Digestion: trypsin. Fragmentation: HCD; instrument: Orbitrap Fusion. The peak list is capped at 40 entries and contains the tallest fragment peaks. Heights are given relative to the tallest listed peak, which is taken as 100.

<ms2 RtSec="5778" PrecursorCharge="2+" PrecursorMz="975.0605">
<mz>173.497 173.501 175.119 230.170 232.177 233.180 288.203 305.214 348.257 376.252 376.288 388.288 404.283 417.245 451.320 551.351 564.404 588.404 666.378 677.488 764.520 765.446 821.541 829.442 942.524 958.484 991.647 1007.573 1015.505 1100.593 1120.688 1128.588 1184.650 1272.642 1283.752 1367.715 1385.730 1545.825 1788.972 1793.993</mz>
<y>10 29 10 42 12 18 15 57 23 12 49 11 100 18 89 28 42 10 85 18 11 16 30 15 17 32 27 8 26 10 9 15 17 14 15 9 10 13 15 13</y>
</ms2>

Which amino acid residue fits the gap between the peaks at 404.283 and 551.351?
The difference is 147.068, which corresponds to phenylalanine (F), residue mass 147.068.

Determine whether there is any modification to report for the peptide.
Yes; a TMTpro tag on the N-terminus and a TMTpro tag on K12.

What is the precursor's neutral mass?
Subtract 1.00728 from the m/z and multiply the result by 2: 1948.106 Da.

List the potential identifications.
#1 [TMTpro]-VFDYEGLGSLLK[TMTpro] 99%

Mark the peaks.
mz,ion
305.214,cleaved tag
376.288,a1
404.283,b1
451.320,y1
551.351,b2
564.404,y2
666.378,b3
677.488,y3
764.520,y4
821.541,y5
829.442,b4
958.484,b5
991.647,y7
1015.505,b6
1100.593,a7
1120.688,y8
1128.588,b7
1272.642,b9
1283.752,y9
1367.715,b10-H2O
1385.730,b10

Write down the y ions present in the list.
y1, y2, y3, y4, y5, y7, y8 and y9.

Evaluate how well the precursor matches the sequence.
Theoretical m/z = 975.0656, thus error = -5.2 ppm.

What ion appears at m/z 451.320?
The ion y1 accounts for m/z 451.320: the last residue (K), charge 1+.